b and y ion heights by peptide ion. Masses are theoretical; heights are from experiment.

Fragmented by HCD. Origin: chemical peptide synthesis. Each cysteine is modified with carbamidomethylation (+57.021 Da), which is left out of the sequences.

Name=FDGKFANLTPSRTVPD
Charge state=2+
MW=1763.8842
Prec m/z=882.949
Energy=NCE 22
            MZ  INTENSITY (%)     Annotation
--------------------------------------------
       231.098             29             y2
       448.219              4             b4
       595.287              5             b5
       666.325              4             b6
       718.370              3          b13++
       751.902             23          y14++
       767.904            100          b14++
       771.400             21             y7
       816.431              7          b15++
       872.447             14             y8
       893.452              8             b8
       985.531              5             y9
       994.499             11             b9
      1099.574              6            y10
      1170.611              5            y11
      1317.680              6            y12
      1534.801              9            b14

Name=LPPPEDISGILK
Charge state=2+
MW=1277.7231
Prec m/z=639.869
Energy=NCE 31
            MZ  INTENSITY (%)     Annotation
--------------------------------------------
       147.113              6             y1
       211.144             28             b2
       260.197              5             y2
       308.197              2             b3
       430.302              1             y4
       486.274             13           y9++
       517.334              2             y5
       534.800             80          y10++
       583.327             87          y11++
       630.419              4             y6
       649.319              1             b6
       745.445              3             y7
       874.488              3             y8
       906.457              4             b9
       971.541             25             y9
      1019.541              4            b10
      1068.594            100            y10
      1165.646              3            y11

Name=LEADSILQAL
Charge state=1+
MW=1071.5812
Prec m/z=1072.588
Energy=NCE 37
            MZ  INTENSITY (%)     Annotation
--------------------------------------------
       132.102             11             y1
       203.139              3             y2
       243.134            100             b2
       314.171             33             b3
       331.198              3             y3
       444.282              1             y4
       516.230             34             b5
       629.314             10             b6

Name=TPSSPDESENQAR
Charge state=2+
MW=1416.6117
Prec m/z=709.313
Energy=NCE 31
            MZ  INTENSITY (%)     Annotation
--------------------------------------------
       175.119              4             y1
       199.108             25             b2
       246.156              3             y2
       286.140             10             b3
       373.172             23             b4
       374.215              2             y3
       488.258              7             y4
       523.231             45           y9++
       566.747             18          y10++
       585.251              3             b6
       610.263              2          y11++
       617.300              5             y5
       658.789             53          y12++
       704.332             17             y6
       714.294              2             b7
       833.375             15             y7
       930.369              1             b9
       948.402             13             y8
      1045.454            100             y9
      1132.487             23            y10
      1219.519             31            y11
      1316.571              2            y12

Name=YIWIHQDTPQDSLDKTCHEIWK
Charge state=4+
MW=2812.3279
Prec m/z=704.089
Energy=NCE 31
            MZ  INTENSITY (%)     Annotation
--------------------------------------------
       147.113             29             y1
       277.155             53             b2
       333.192             51             y2
       446.276             12             y3
       463.234             10             b3
       487.232              7           y7++
       551.279             13           y8++
       586.282             80         y14+++
       608.793              9           y9++
       665.335             15          y10++
       708.851             39          y11++
       746.680             91         y18+++
       747.013            100         b18+++
       766.364             33          y12++
       784.374             18         y19+++
       830.393             11          y13++
       846.401             87         y20+++
       878.920             65          y14++
       884.095             11         y21+++
       956.462             16             b7
       973.456             16             y7
       986.957             16          y16++
      1050.986             15          y17++
      1051.486             17          b17++
      1057.510             23             b8
      1119.516             26          y18++
      1120.016             25          b18++

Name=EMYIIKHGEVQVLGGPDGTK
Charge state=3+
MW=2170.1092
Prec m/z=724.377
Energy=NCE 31
            MZ  INTENSITY (%)     Annotation
--------------------------------------------
       147.113             18             y1
       248.160              3             y2
       261.090             35             b2
       305.182             33             y3
       372.698              3           y8++
       420.209              2             y4
       422.232              2           y9++
       424.154             27             b3
       517.262             16             y5
       537.238              9             b4
       551.273             12           b9++
       574.283             24             y6
       600.317              9          y12++
       600.808              7          b10++
       631.305            100             y7
       650.322              8             b5
       664.837             11          b11++
       697.357             22          y14++
       714.371              5          b12++
       744.389             79             y8
       761.405             23          y15++
       770.913              3          b13++
       778.417              6             b6
       817.947             20          y16++
       843.457             39             y9
       874.489             17          y17++
       956.020             22          y18++
       971.516             13            y10
       972.497              7             b8
      1070.584              8            y11
      1101.540              5             b9
      1199.627              3            y12
      1200.608              7            b10
      1256.648             10            y13
      1393.707              8            y14

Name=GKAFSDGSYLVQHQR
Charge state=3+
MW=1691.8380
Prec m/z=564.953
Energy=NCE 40
            MZ  INTENSITY (%)     Annotation
--------------------------------------------
       175.119             48             y1
       186.124             60             b2
       220.622              7           y3++
       257.161             21             b3
       284.651              2           y4++
       303.178             41             y2
       334.185              8           y5++
       390.727              7           y6++
       404.229              4             b4
       440.236             78             y3
       472.259              4           y7++
       491.261              3             b5
       515.775              4           y8++
       544.286              7           y9++
       568.295            100             y4
       601.799              8          y10++
       627.312              3          b12++
       645.315             11          y11++
       667.363             97             y5
       718.849              3          y12++
       750.342             11             b8
       754.368              7          y13++
       780.448             54             y6
       913.405              9             b9
       943.511             24             y7
      1026.489              4            b10
      1030.543             10             y8
      1087.564             17             y9
      1202.591             10            y10
      1289.623             13            y11

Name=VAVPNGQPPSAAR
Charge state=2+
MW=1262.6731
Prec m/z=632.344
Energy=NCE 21
            MZ  INTENSITY (%)     Annotation
--------------------------------------------
       171.113              5             b2
       175.119              1             y1
       246.156              1             y2
       270.181              7             b3
       367.234              1             b4
       497.757            100          y10++
       501.278              1             y5
       538.298              1             b6
       547.291             13          y11++
       582.810              1          y12++
       598.331             14             y6
       666.357              7             b7
       726.389              1             y7
       783.411              1             y8
       897.454              1             y9
       994.506             20            y10
      1093.575              1            y11

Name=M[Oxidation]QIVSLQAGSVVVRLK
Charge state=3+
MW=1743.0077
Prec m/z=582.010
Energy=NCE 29
            MZ  INTENSITY (%)     Annotation
--------------------------------------------
       147.113             16             y1
       260.197              6             y2
       276.101             40             b2
       307.721              3           y5++
       357.255              5           y6++
       389.185             35             b3
       400.771              8           y7++
       416.298              9             y3
       429.282             13           y8++
       464.801             10           y9++
       488.254             18             b4
       515.366             22             y4
       528.830             13          y10++
       575.286             14             b5
       585.372             22          y11++
       614.435             48             y5
       628.888             57          y12++
       678.422            100          y13++
       688.370             11             b6
       713.503             20             y6
       734.964             80          y14++
       798.993             10          y15++
       800.535             18             y7
       816.428             10             b7
       857.557             48             y8
       887.466              3             b8
       928.594             38             y9
      1031.519              3            b10
      1056.652              6            y10
      1169.736              2            y11

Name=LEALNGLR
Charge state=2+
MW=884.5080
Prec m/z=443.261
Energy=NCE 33
            MZ  INTENSITY (%)     Annotation
--------------------------------------------
       175.119             20             y1
       243.134             37             b2
       288.203              3             y2
       314.171              8             b3
       345.224              7             y3
       459.267             24             y4
       572.352             21             y5
       643.389            100             y6
       772.431             38             y7